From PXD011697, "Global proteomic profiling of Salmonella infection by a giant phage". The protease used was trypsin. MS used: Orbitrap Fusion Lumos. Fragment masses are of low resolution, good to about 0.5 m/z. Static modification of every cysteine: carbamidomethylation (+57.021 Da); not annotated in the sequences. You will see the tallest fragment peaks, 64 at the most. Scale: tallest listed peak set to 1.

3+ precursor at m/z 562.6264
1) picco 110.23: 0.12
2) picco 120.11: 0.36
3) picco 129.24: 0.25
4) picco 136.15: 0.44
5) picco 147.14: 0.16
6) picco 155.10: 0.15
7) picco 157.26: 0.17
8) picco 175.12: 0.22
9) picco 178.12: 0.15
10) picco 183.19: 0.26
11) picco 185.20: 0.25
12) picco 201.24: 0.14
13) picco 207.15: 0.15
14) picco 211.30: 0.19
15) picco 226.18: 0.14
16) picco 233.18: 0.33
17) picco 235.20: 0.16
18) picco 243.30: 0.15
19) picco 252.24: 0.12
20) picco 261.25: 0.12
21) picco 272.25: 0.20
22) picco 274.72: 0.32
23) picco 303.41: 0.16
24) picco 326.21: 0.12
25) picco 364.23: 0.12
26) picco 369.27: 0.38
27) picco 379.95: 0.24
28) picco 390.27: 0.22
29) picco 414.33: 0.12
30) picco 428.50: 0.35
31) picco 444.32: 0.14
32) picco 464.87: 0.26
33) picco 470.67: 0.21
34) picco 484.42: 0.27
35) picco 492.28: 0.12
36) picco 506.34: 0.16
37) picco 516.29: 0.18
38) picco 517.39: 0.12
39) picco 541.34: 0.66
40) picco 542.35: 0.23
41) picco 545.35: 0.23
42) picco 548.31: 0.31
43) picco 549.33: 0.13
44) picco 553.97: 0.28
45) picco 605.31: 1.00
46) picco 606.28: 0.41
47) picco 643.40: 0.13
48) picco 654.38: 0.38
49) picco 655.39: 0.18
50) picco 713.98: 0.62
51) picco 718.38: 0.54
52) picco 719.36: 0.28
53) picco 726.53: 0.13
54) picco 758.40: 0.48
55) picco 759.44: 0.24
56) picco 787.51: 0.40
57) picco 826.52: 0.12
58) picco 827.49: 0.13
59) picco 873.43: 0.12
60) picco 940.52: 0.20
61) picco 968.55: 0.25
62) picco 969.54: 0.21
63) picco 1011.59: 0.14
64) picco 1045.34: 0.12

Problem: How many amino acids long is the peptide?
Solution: It has 15 residues.

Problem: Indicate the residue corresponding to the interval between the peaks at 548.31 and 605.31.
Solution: The two peaks differ by 57.00; this matches glycine (G), residue mass 57.02.

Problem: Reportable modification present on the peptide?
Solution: Yes, the following: oxidation on M14.

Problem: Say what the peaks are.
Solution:
  175.12 y1
  548.31 y4
  274.72 y4²⁺
  605.31 y5
  303.41 y5²⁺
  718.38 y6
  464.87 y8²⁺
  243.30 b2
  390.27 b3
  643.40 b6
  758.40 b7
  379.95 b7²⁺
  428.50 b8²⁺
  968.55 b9
  541.34 b10²⁺
  516.29 a5
  226.18 b2-NH3 or y3²⁺
  120.11 imm(F)
  549.33 y4 13C
  606.28 y5 13C
  719.36 y6 13C
  759.44 b7 13C

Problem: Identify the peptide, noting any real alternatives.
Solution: NKFPGVDPLLGPEM(ox)R - 0.98

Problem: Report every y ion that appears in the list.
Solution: y1, y4, y5, y6 and y8.

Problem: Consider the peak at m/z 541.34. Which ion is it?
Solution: Identity of m/z 541.34: b10²⁺ - the first 10 residues (NKFPGVDPLL), charge 2+.

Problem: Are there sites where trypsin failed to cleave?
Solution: 1; cleavage was missed after K2.